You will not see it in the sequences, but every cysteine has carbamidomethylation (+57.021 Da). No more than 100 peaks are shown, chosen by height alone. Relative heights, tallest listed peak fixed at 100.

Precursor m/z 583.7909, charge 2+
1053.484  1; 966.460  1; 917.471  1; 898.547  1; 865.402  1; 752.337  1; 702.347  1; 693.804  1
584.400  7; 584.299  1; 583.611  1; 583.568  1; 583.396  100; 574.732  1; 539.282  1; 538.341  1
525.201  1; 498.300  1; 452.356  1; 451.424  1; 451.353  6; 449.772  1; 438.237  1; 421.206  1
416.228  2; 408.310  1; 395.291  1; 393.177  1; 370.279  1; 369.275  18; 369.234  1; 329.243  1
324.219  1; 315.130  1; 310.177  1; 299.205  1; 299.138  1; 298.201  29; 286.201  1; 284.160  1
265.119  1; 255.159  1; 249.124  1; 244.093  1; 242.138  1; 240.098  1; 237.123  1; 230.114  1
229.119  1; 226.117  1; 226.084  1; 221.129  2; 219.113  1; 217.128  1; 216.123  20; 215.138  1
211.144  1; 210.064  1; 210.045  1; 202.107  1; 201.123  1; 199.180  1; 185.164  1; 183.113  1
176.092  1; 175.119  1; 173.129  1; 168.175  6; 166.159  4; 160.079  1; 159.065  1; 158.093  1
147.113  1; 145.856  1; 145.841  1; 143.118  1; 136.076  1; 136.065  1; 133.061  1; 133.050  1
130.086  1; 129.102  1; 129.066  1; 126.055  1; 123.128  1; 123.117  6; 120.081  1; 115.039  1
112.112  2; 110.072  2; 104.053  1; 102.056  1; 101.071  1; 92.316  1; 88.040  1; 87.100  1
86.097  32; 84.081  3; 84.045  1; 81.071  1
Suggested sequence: LSTYYTQYK (fairly high, 90%)
PTMs: none; Calculated monoisotopic mass: 1165.5655 Da; Mass error: +1.5 ppm; Intensity explained: 17%; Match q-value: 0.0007; Protein match: Large ribosomal subunit protein eL21 (rpl-21, P34334); Protein's organism: Caenorhabditis elegans; Peptide ends: one end was not made by the enzyme; Order taken from the database: none
Assignments:
imm. L/I 86.097
imm. K-NH3 84.081
imm. Y 136.076
y1-H2O 129.102
y1 147.113
imm. Q 101.071
a2 173.129
y1-NH3 130.086
y5 702.347
y4 539.282
imm. Q-NH3 84.045
b2 201.123
imm. L/I iso1 87.100
y2 310.177
y6 865.402
b2-H2O 183.113
b3-H2O 284.160
y7 966.460
y8 1053.484
int(YTQ) 393.177
y3-NH3 421.206
y3 438.237

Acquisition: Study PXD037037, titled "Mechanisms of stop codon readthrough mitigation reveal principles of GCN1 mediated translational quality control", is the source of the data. Species in the dataset: Caenorhabditis elegans and Homo sapiens. Proteins were proteolysed with trypsin. Instrument used: Q Exactive HF. Fragmentation used: HCD.